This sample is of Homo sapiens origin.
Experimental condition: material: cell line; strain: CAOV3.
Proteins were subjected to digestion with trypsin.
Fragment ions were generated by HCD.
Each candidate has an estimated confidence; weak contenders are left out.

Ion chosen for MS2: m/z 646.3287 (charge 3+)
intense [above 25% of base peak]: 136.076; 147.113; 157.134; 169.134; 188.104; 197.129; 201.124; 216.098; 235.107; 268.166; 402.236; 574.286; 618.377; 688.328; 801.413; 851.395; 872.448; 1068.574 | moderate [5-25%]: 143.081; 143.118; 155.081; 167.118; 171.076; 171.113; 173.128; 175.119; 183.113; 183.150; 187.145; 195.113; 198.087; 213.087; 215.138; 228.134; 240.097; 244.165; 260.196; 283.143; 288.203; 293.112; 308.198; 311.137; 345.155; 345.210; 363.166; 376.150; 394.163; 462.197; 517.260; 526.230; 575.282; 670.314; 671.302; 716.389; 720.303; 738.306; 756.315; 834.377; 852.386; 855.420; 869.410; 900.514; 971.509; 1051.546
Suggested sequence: NTFYETLPVAINGN[Deamidated]GPTK
Match probability: 0.99
Lower-ranked matches: none
Elemental formula: C87H133N21O29
Monoisotopic mass: 1935.9578 Da
Precursor error: +3.3 ppm
Explained intensity: 77%
Cleavages seen: 14 of 17
Protein: Procollagen-lysine,2-oxoglutarate 5-dioxygenase 2 (PLOD2, O00469)
Protein positions: 242-259
Taxon: Homo sapiens
Precursor neutral mass: 1935.964 Da
Order taken from the database: N1-T2, E5-T6, P16-T17
Fragment assignments: 136.08 -> immonium Y, 143.12 -> VA-CO internal, 147.11 -> y1, 155.08 -> GP internal, 169.13 -> PV-CO internal, 171.11 -> VA internal, 187.15 -> TL-CO internal, 188.10 -> a2, 197.13 -> PV internal, 198.09 -> b2-H2O, 215.14 -> TL internal, 216.10 -> b2, 228.13 -> IN internal, 268.17 -> PVA internal, 283.14 -> FY-CO internal, 293.11 -> YE internal, 311.14 -> FY internal, 345.16 -> b3-H2O, 345.21 -> y3, 363.17 -> b3, 376.15 -> YET-H2O internal, 394.16 -> YET internal, 402.24 -> y4, 517.26 -> y5, 526.23 -> b4, 574.29 -> y6, 670.31 -> y7-H2O, 671.30 -> y7-NH3, 688.33 -> y7, 738.31 -> b6-H2O, 756.32 -> b6, 801.41 -> y8, 851.40 -> b7-H2O, 852.39 -> b7-NH3, 855.42 -> y9-NH3, 869.41 -> b7, 872.45 -> y9, 971.51 -> y10, 1051.55 -> y11-NH3, 1068.57 -> y11